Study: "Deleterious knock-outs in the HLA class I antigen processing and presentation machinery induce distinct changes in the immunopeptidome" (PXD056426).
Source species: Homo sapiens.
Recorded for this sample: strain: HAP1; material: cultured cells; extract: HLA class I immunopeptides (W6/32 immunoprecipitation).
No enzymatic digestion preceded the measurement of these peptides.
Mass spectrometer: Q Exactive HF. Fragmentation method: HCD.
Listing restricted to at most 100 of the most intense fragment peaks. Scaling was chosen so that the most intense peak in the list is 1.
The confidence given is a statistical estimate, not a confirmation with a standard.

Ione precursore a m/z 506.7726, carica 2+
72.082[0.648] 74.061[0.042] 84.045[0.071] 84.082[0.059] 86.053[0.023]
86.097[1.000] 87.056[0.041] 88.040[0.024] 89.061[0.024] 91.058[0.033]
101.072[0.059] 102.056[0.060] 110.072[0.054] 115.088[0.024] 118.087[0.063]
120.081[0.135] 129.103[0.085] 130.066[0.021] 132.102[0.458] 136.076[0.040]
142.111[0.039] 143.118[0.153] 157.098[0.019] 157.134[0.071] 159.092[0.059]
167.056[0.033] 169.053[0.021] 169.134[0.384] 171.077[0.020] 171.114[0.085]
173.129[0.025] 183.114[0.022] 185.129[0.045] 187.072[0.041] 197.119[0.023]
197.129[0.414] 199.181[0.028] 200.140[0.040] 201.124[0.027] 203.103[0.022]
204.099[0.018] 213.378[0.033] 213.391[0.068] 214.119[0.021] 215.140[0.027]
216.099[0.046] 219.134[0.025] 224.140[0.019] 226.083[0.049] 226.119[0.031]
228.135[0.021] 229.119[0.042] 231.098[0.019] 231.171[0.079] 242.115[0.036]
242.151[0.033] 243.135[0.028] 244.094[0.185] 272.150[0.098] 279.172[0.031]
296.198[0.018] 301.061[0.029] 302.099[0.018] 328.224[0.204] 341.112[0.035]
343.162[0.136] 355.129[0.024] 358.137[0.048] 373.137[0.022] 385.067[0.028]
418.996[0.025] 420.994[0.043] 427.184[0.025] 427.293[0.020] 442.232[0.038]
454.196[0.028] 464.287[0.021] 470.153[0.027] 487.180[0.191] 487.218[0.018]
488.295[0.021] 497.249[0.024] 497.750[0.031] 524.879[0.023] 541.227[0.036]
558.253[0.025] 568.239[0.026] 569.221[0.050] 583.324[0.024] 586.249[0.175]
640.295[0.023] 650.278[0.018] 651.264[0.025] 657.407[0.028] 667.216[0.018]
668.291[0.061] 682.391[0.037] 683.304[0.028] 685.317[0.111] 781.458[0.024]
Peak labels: 72.08 imm V, 84.05 imm E-H2O, 86.10 imm L/I, 87.06 a1, 102.06 imm E, 132.10 y1, 169.13 int. VP-CO, 197.13 int. VP, 201.12 int. EV-CO, 216.10 a2, 226.08 b2-H2O, 229.12 int. EV, 231.17 y2, 244.09 b2, 296.20 int. VVP, 328.22 y3, 341.11 b3-NH3, 343.16 int. NEV, 358.14 b3, 373.14 int. ENE, 427.29 y4, 442.23 int. NEVV, 470.15 b4-NH3, 487.18 b4, 558.25 a5, 568.24 b5-H2O, 569.22 b5-NH3, 586.25 b5, 668.29 b6-NH3, 685.32 b6
Best candidate: NENEVVPVL
Chance of being right: 99%
Modified residues: none
Elemental formula: C44H73N11O16
Share of listed intensity explained: 65%
Bond coverage: 7 of 8
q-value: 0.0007
From protein: Protein PRRC2C (PRRC2C, Q9Y520)
Position in protein: 2064-2072
Observed mass: 1011.531 Da